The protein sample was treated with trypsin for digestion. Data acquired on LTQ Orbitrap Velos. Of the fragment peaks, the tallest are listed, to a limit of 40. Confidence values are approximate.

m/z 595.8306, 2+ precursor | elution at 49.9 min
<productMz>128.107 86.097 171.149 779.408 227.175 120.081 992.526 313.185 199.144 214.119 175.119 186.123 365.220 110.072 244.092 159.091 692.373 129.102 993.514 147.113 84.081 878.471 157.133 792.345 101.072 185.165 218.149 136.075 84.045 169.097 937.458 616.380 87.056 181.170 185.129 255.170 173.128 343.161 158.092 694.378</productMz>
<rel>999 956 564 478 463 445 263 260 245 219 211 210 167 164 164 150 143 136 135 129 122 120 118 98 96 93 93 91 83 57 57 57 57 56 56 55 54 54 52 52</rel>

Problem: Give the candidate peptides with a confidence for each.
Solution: VVNVSSIMSVR (confidence 99%)

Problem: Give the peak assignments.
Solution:
175.119: y(1)
692.373: y(6)
779.408: y(7)
878.471: y(8)
992.526: y(9)
199.144: b(2)
313.185: b(3)
158.092: y(1)-NH3
171.149: a(2)
186.123: internal VN-CO
214.119: internal VN
86.097: Imm-L/I
87.056: Imm-N